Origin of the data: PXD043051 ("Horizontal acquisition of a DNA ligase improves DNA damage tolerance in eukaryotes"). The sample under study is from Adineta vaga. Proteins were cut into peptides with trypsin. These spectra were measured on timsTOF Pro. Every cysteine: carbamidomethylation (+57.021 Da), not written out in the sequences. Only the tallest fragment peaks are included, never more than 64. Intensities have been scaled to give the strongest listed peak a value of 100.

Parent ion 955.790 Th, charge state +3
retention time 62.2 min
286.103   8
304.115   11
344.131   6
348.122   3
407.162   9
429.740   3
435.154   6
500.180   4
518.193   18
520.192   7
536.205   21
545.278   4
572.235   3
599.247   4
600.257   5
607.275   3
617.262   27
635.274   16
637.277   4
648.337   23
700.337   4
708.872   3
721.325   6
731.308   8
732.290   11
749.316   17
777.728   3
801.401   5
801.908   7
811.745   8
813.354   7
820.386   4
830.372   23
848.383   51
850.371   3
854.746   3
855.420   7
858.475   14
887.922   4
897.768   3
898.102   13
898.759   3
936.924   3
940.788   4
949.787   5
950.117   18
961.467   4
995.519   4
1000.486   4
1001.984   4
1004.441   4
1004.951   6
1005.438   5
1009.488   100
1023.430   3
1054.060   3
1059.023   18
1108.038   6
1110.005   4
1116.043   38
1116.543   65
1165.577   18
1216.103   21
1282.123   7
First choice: SSEMTVNVPFGDGEYKEHPIPEQFK
Confidence in the match: 90%
Formula: C128H189N31O42S | Monoisotopic mass: 2864.3327 Da | Explained intensity: 80% | Bonds covered: 10 of 24 | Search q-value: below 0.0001 | Measured neutral mass: 2864.348 Da
Interpreted peaks:
b3-H2O 286.10
b3 304.12
internal SEM 348.12
a4 407.16
y7++ 429.74
b4 435.15
b5-H2O 518.19
b5 536.21
a6 607.28
b6-H2O 617.26
b6 635.27
y5 648.34
b7-H2O 731.31
b7-NH3 732.29
b7 749.32
y13++ 801.40
y13++ isotope 801.91
a8 820.39
b8-H2O 830.37
b8 848.38
y22+++ 854.75
y7 858.48
y23+++ 897.77
precursor-H2O+++ 949.79
precursor-NH3+++ 950.12
y17-H2O++ 1000.49
b18++ 1004.44
b18++ isotope 1004.95
y17++ 1009.49
y18++ 1059.02
y19++ 1116.04
y19++ isotope 1116.54
y20++ 1165.58
y21++ 1216.10